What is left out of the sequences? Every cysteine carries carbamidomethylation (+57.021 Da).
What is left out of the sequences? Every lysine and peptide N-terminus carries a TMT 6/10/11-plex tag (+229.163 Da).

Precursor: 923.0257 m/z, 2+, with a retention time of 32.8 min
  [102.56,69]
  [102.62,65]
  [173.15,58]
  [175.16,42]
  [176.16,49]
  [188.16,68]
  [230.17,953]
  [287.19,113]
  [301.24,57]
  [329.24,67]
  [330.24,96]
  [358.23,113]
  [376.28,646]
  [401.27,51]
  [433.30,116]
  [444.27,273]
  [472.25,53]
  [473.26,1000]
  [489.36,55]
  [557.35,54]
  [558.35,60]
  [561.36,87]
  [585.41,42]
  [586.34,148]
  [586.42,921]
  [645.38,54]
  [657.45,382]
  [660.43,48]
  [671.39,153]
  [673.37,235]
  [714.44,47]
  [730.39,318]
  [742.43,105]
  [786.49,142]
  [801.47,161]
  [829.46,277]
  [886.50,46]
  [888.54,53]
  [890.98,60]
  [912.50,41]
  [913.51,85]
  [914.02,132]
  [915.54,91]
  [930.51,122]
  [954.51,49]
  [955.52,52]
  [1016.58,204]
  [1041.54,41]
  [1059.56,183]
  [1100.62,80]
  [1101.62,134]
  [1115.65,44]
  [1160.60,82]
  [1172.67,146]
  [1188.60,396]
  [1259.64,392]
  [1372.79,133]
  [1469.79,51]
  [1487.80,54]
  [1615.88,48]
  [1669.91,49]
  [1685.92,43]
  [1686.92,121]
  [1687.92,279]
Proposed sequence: GADLSGVTEEAPLK
Certainty: firm
Modifications: only the fixed ones
Monoisotopic mass: 1844.0297 Da
Bonds covered: 13 of 13
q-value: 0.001
Organism: Homo sapiens
Residues whose order the peaks leave open: none
Annotated peaks:
376.28,y1
489.36,y2
586.42,y3
657.45,y4
786.49,y5
915.54,y6
1016.58,y7
1115.65,y8
1172.67,y9
1372.79,y11
287.19,b1
358.23,b2
473.26,b3
586.34,b4
673.37,b5
730.39,b6
829.46,b7
930.51,b8
1059.56,b9
1188.60,b10
1259.64,b11
1469.79,b13
912.50,b8-H2O
1041.54,b9-H2O
330.24,a2
645.38,a5
801.47,a7
1160.60,a10
914.02,prec-H2O²⁺
230.17,whole tag

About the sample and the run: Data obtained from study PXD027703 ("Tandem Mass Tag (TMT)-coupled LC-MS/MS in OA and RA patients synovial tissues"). The sample under study is from Homo sapiens. Sample details: run type: fraction series; material: synovial tissue; mixed groups: rheumatoid arthritis pools and osteoarthritis pools; extract: high pH reversed-phase peptide fraction. The proteins underwent trypsin digestion. Instrument: Q Exactive, HCD.